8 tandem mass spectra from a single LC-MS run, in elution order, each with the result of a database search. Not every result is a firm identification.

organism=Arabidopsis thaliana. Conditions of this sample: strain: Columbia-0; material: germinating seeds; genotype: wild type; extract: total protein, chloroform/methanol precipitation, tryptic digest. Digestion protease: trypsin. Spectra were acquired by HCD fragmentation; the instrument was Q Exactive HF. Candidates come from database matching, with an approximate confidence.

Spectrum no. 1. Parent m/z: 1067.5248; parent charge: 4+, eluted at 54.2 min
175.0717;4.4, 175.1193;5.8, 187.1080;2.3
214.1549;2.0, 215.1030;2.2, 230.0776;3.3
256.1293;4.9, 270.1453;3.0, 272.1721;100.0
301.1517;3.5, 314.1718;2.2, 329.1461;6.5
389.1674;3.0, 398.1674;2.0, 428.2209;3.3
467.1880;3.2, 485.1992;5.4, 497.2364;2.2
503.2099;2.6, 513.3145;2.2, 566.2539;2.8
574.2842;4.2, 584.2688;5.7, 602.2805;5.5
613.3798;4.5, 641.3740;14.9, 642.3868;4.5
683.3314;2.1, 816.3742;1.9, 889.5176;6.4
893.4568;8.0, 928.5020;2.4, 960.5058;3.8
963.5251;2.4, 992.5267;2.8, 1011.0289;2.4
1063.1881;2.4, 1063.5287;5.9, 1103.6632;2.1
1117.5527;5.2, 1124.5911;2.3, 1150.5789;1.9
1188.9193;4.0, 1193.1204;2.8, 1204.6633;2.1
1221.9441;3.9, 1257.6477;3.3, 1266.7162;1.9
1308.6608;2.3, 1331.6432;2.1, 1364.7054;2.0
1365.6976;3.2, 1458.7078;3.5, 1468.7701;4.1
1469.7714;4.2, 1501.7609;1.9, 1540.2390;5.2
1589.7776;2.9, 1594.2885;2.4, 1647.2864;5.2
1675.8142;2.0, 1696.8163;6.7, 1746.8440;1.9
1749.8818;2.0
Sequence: SSVDGGVVDVYGEDSATIEHNITPWSLSVSSGYSLLRDPR isolated at M+2, 0.90
Explained intensity: 63% | Precursor neutral mass: 4266.070 Da (M+2 peak)
Identified fragments: b_2 = 175.0717; y_1 = 175.1193; int(SV) = 187.1080; int(VD) = 215.1030; int(DGG) = 230.0776; b_3-H2O = 256.1293; y_2 = 272.1721; int(VVD) = 314.1718; int(VDGG) = 329.1461; b_4 = 389.1674; b_6-H2O = 485.1992; b_6 = 503.2099; a_7 = 574.2842; b_7-H2O = 584.2688; b_7 = 602.2805; b_8-H2O = 683.3314; b_9 = 816.3742; y_17²⁺ = 960.5058; y_18²⁺ = 1011.0289; y_29³⁺ = 1063.1881; y_29³⁺ isotope = 1063.5287; y_30³⁺ = 1117.5527; y_20²⁺ = 1124.5911; y_31³⁺ = 1150.5789; y_32³⁺ = 1188.9193; y_21²⁺ = 1193.1204; y_33³⁺ = 1221.9441; y_22²⁺ = 1257.6477; y_24²⁺ = 1364.7054; y_29²⁺ = 1594.2885; y_30²⁺ = 1675.8142

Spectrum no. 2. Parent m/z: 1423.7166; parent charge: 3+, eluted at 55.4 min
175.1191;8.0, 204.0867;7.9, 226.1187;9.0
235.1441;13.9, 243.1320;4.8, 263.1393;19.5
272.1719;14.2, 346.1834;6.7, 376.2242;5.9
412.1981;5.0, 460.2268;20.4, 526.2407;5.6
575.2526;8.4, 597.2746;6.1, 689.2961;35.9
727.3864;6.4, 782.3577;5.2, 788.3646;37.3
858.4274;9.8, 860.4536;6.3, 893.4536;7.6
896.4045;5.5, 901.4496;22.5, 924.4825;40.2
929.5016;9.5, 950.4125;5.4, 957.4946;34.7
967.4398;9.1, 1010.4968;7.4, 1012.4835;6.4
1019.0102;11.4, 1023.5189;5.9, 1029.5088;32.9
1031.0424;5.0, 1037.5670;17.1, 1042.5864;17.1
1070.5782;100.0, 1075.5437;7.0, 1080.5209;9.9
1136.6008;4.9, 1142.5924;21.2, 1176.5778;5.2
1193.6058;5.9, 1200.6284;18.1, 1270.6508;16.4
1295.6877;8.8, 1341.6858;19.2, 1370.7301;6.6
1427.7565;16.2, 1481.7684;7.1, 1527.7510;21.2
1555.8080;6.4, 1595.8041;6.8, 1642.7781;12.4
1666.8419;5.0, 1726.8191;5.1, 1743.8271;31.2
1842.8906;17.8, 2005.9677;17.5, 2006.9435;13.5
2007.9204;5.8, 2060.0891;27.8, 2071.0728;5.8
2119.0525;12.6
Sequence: GSIRQNAMVLPQWNANANAILYVTDGEAQIQIVNDNGNR isolated at M+1, 0.98
Explained intensity: 69% | Precursor neutral mass: 4268.128 Da (M+1 peak)
Identified fragments: y_1 = 175.1191; int(PQ) = 226.1187; b_5-NH3²⁺ = 263.1393; y_3 = 346.1834; int(LYV) = 376.2242; int(PQW) = 412.1981; y_4 = 460.2268; int(PQWN) = 526.2407; y_5 = 575.2526; int(PQWNA) = 597.2746; y_6 = 689.2961; b_7 = 727.3864; y_7 = 788.3646; b_8 = 858.4274; y_8 = 901.4496; a_9 = 929.5016; b_9 = 957.4946; b_19-NH3²⁺ = 1010.4968; y_9-NH3 = 1012.4835; b_19²⁺ = 1019.0102; y_9 = 1029.5088; a_10 = 1042.5864; b_10 = 1070.5782; b_20²⁺ = 1075.5437; y_10 = 1142.5924; y_11 = 1270.6508; b_12 = 1295.6877; y_12 = 1341.6858; b_13 = 1481.7684; y_14 = 1527.7510; b_14 = 1595.8041; y_15 = 1642.7781; b_15 = 1666.8419; y_16 = 1743.8271; y_17 = 1842.8906; y_18 = 2005.9677; y_19 = 2119.0525

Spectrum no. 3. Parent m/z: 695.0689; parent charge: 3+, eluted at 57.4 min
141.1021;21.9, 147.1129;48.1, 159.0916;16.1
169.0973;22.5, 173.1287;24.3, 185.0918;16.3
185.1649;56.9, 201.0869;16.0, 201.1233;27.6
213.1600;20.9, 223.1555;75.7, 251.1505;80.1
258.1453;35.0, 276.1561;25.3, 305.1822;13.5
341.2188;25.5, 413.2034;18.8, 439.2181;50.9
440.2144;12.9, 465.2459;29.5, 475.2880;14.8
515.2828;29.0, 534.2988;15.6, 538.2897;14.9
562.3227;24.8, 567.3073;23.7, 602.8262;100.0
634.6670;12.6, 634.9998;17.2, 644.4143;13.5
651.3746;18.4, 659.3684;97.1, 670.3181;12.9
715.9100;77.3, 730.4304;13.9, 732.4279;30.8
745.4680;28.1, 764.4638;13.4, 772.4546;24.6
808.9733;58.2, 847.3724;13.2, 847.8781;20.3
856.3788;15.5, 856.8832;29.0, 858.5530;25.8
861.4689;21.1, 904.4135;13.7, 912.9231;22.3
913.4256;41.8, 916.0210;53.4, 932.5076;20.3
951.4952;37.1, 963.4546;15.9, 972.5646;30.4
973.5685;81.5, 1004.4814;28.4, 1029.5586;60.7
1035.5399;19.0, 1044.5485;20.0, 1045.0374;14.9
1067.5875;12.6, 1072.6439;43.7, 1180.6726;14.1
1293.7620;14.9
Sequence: HLVDVRDVAQALLLVYEK isolated at M+2, 0.99
Explained intensity: 48% | Precursor neutral mass: 2082.185 Da (M+2 peak)
Identified fragments: y_1 = 147.1129; int(LV-CO) = 185.1649; int(LV) = 213.1600; a_2 = 223.1555; b_2 = 251.1505; y_2-H2O = 258.1453; y_2 = 276.1561; y_3 = 439.2181; b_4 = 465.2459; y_4 = 538.2897; b_10²⁺ = 567.3073; b_11²⁺ = 602.8262; y_5 = 651.3746; b_12²⁺ = 659.3684; b_13²⁺ = 715.9100; y_6 = 764.4638; b_14²⁺ = 772.4546; y_14²⁺ = 808.9733; y_16²⁺ = 916.0210; y_17²⁺ = 972.5646

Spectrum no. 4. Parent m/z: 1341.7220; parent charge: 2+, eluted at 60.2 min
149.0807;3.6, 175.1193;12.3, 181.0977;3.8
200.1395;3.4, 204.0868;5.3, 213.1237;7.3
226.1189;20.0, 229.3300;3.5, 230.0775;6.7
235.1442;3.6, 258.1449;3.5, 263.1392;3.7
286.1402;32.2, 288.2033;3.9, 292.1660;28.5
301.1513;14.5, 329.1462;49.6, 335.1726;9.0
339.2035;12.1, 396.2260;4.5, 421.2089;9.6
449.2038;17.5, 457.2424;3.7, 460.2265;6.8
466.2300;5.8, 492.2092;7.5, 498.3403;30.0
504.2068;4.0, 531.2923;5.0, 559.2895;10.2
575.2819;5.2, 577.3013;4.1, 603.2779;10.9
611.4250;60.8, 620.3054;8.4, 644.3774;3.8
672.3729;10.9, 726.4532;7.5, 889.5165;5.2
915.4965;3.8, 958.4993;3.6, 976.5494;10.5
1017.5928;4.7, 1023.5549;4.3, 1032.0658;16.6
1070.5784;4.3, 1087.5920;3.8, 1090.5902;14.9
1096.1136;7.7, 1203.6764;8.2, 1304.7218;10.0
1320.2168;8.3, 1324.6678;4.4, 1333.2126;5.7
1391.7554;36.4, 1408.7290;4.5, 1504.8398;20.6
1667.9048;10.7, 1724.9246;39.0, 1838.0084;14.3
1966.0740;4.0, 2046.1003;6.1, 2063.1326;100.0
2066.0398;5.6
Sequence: (carb)-ADVYKPQLGYISTLNSYDLPILR, 0.90
Explained intensity: 79% | Precursor neutral mass: 2681.429 Da
Identified fragments: y_1 = 175.1193; int(PQ) = 226.1189; b_2 = 230.0775; int(VY-CO) = 235.1442; int(VY) = 263.1392; y_2 = 288.2033; int(YK) = 292.1660; a_3 = 301.1513; b_3 = 329.1462; int(PQL) = 339.2035; int(PQLG) = 396.2260; int(GYIS) = 421.2089; b_4 = 492.2092; y_4 = 498.3403; int(PQLGY) = 559.2895; b_5-NH3 = 603.2779; y_5 = 611.4250; b_5 = 620.3054; int(PQLGYI) = 672.3729; y_6 = 726.4532; y_7 = 889.5165; b_8 = 958.4993; y_8 = 976.5494; y_18-NH3²⁺ = 1023.5549; y_18²⁺ = 1032.0658; y_19-NH3²⁺ = 1087.5920; y_9 = 1090.5902; y_19²⁺ = 1096.1136; y_10 = 1203.6764; y_11 = 1304.7218; y_12 = 1391.7554; y_13 = 1504.8398; y_14 = 1667.9048; y_15 = 1724.9246; y_16 = 1838.0084; y_17 = 1966.0740; y_18-NH3 = 2046.1003; y_18 = 2063.1326

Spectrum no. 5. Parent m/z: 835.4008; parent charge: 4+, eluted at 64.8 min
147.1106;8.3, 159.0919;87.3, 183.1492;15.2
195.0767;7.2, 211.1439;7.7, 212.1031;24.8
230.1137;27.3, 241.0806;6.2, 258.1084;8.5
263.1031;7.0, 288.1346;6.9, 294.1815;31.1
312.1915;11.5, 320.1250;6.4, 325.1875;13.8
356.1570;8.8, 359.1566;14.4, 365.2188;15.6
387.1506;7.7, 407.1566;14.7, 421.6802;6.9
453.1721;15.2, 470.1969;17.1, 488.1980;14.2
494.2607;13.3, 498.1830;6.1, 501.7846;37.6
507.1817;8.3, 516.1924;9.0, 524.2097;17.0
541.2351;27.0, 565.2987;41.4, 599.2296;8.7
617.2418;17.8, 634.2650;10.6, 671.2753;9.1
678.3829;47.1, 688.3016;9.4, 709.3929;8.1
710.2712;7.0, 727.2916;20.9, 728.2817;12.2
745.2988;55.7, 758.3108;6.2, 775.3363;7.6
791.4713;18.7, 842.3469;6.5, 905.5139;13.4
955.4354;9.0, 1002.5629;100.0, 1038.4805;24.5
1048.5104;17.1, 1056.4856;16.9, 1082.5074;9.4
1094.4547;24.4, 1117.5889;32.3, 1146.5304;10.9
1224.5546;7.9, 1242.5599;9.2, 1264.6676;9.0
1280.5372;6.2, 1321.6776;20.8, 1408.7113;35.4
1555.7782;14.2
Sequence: TQEEEQPLTWPSGNNAFSGFDPNIIAEAFK isolated at M+1, 0.98
Explained intensity: 84% | Precursor neutral mass: 3337.574 Da (M+1 peak)
Identified fragments: y_1 = 147.1106; imm W = 159.0919; int(PL-CO) = 183.1492; int(PL) = 211.1439; b_2-H2O = 212.1031; b_2 = 230.1137; int(QE) = 258.1084; int(FD) = 263.1031; int(TW) = 288.1346; y_2 = 294.1815; int(PLT) = 312.1915; int(GFD) = 320.1250; int(PNI) = 325.1875; int(PSGN) = 356.1570; b_3 = 359.1566; y_3 = 365.2188; int(QEE) = 387.1506; int(SGFD) = 407.1566; int(PSGNN) = 470.1969; b_4 = 488.1980; y_4 = 494.2607; y_9²⁺ = 501.7846; int(QEEE) = 516.1924; int(PSGNNA) = 541.2351; y_5 = 565.2987; b_5-H2O = 599.2296; b_5 = 617.2418; y_6 = 678.3829; b_6-H2O = 727.2916; b_6 = 745.2988; y_7 = 791.4713; b_7 = 842.3469; y_8 = 905.5139; b_8 = 955.4354; y_9 = 1002.5629; b_9-H2O = 1038.4805; y_20²⁺ = 1048.5104; b_9 = 1056.4856; y_10 = 1117.5889; b_10-H2O = 1224.5546; b_10 = 1242.5599; y_11 = 1264.6676; y_12 = 1321.6776; y_13 = 1408.7113; y_14 = 1555.7782

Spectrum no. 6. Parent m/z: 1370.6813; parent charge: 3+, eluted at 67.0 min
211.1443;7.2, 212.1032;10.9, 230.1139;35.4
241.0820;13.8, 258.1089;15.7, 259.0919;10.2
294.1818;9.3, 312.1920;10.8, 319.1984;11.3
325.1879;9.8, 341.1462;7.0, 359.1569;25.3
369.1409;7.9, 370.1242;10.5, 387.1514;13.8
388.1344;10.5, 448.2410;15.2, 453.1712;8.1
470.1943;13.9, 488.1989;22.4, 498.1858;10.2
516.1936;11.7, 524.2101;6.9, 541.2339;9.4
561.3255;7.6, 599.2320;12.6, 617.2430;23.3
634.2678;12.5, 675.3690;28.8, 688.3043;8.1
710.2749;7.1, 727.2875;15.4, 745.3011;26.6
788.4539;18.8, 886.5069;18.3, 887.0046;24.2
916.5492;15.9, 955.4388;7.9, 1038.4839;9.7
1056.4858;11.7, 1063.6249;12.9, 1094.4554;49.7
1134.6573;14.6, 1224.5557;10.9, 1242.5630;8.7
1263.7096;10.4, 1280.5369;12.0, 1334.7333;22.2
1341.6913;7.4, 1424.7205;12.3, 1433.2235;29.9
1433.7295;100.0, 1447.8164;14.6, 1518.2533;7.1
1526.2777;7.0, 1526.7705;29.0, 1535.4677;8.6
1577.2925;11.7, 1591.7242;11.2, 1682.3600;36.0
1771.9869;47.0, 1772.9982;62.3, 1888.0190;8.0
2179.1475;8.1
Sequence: TQEEEQPLTWPSGNNAFSGFDPN(deam)IIAEAFKINIETAK isolated at M+2, 0.65; else TQEEEQPLTWPSGNN(deam)AFSGFDPNIIAEAFKINIETAK isolated at M+2, 0.10; else TQEEEQPLTWPSGN(deam)NAFSGFDPNIIAEAFKINIETAK isolated at M+2, 0.10
Precursor neutral mass: 4109.022 Da (M+2 peak)
Identified fragments, taking the likeliest candidate: int(PL) = 211.1443; b_2-H2O = 212.1032; b_2 = 230.1139; int(EE-H2O) = 241.0820; int(QE) = 258.1089; int(EE) = 259.0919; int(PLT-H2O) = 294.1818; int(PLT) = 312.1920; y_3 = 319.1984; b_3-H2O = 341.1462; b_3 = 359.1569; int(QEE-H2O) = 369.1409; int(EEE-H2O) = 370.1242; int(QEE) = 387.1514; int(EEE) = 388.1344; y_4 = 448.2410; b_4-H2O = 470.1943; b_4 = 488.1989; int(QEEE) = 516.1936; int(PSGNNA) = 541.2339; y_5 = 561.3255; b_5-H2O = 599.2320; b_5 = 617.2430; y_6 = 675.3690; b_6-H2O = 727.2875; b_6 = 745.3011; y_7 = 788.4539; y_16²⁺ = 887.0046; y_8 = 916.5492; b_8 = 955.4388; b_9-H2O = 1038.4839; b_9 = 1056.4858; y_9 = 1063.6249; y_10 = 1134.6573; b_10-H2O = 1224.5557; b_10 = 1242.5630; y_11 = 1263.7096; y_12 = 1334.7333; y_25²⁺ = 1341.6913; y_27-H2O²⁺ = 1424.7205; y_27²⁺ = 1433.7295; y_13 = 1447.8164; y_28-NH3²⁺ = 1518.2533; y_28²⁺ = 1526.7705; y_29²⁺ = 1577.2925; y_31²⁺ = 1682.3600; y_16 = 1772.9982; y_17 = 1888.0190; y_20 = 2179.1475

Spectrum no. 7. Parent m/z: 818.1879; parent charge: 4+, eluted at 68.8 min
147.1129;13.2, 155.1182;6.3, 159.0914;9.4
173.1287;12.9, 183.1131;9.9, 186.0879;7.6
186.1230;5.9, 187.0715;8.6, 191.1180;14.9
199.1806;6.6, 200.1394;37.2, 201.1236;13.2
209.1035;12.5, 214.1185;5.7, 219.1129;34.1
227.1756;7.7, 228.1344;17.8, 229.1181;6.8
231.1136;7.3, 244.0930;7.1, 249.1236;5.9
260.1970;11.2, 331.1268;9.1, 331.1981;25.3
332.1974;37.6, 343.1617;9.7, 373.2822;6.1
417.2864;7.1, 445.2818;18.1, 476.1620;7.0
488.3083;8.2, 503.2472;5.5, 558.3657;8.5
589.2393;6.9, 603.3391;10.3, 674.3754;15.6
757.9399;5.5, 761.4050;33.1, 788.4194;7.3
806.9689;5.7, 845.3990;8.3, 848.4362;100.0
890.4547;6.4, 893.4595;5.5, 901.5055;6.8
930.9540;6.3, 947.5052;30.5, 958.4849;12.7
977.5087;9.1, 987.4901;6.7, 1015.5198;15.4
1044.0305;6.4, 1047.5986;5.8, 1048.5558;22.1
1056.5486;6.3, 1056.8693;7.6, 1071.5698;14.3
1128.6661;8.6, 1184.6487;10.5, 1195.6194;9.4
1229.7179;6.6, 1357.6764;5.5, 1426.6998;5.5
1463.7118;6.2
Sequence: FALLLDDLKVTVANVESGGEFTVSSADDILK isolated at M+3, 0.98
Explained intensity: 66% | Precursor neutral mass: 3268.722 Da (M+3 peak)
Identified fragments: y_1 = 147.1129; int(VT-CO) = 173.1287; int(VT-H2O) = 183.1131; int(AN) = 186.0879; int(NV-CO) = 186.1230; int(GE) = 187.0715; a_2 = 191.1180; int(LL-CO) = 199.1806; int(VT) = 201.1236; int(NV) = 214.1185; b_2 = 219.1129; int(LL) = 227.1756; int(LD) = 229.1181; int(FT-H2O) = 231.1136; int(GGE) = 244.0930; int(FT) = 249.1236; y_2 = 260.1970; int(ESGG) = 331.1268; b_3 = 332.1974; int(NVE) = 343.1617; y_3 = 373.2822; a_4 = 417.2864; b_4 = 445.2818; y_4 = 488.3083; b_5 = 558.3657; y_5 = 603.3391; y_6 = 674.3754; y_7 = 761.4050; b_7 = 788.4194; b_15²⁺ = 806.9689; y_8 = 848.4362; b_8 = 901.5055; y_9 = 947.5052; y_10 = 1048.5558; b_10 = 1128.6661; y_11 = 1195.6194; b_11 = 1229.7179

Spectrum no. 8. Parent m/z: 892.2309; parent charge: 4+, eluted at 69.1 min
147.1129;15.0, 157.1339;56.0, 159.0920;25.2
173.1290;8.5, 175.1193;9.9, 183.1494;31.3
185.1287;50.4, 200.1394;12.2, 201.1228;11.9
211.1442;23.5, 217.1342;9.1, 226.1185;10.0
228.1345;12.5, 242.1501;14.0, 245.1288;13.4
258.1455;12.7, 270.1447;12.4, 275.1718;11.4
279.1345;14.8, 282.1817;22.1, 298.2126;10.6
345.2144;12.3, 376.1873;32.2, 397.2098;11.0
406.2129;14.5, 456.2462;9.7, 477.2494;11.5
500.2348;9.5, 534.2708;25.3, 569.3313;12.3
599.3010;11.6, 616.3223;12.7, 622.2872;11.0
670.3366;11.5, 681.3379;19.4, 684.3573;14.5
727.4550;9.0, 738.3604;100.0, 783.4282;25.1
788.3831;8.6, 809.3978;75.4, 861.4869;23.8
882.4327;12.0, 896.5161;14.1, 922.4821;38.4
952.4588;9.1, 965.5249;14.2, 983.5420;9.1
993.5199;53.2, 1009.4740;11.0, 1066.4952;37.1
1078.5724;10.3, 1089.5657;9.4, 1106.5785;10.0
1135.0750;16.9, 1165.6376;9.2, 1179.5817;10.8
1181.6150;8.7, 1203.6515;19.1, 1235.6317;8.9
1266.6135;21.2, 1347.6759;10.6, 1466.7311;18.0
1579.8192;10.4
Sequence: AILDGVDVISLSLGGSSRPFYVDPIAIAGFGAMQK isolated at M+1, 0.99
Explained intensity: 67% | Precursor neutral mass: 3564.894 Da (M+1 peak)
Identified fragments: y_1 = 147.1129; a_2 = 157.1339; int(IS-CO) = 173.1290; int(PI-CO) = 183.1494; b_2 = 185.1287; int(IS) = 201.1228; int(PI) = 211.1442; int(PF-CO) = 217.1342; int(LGG) = 228.1345; int(IAG) = 242.1501; int(PF) = 245.1288; y_2-NH3 = 258.1455; y_2 = 275.1718; int(PIA) = 282.1817; b_3 = 298.2126; int(DPIA) = 397.2098; y_3 = 406.2129; y_4 = 477.2494; y_5 = 534.2708; b_6 = 569.3313; int(PFYVD) = 622.2872; y_6 = 681.3379; b_7 = 684.3573; y_7 = 738.3604; b_8 = 783.4282; y_8 = 809.3978; b_9 = 896.5161; y_9 = 922.4821; b_10-H2O = 965.5249; b_10 = 983.5420; y_10 = 993.5199; y_22²⁺ = 1135.0750; b_12-H2O = 1165.6376; b_23²⁺ = 1181.6150; y_12 = 1203.6515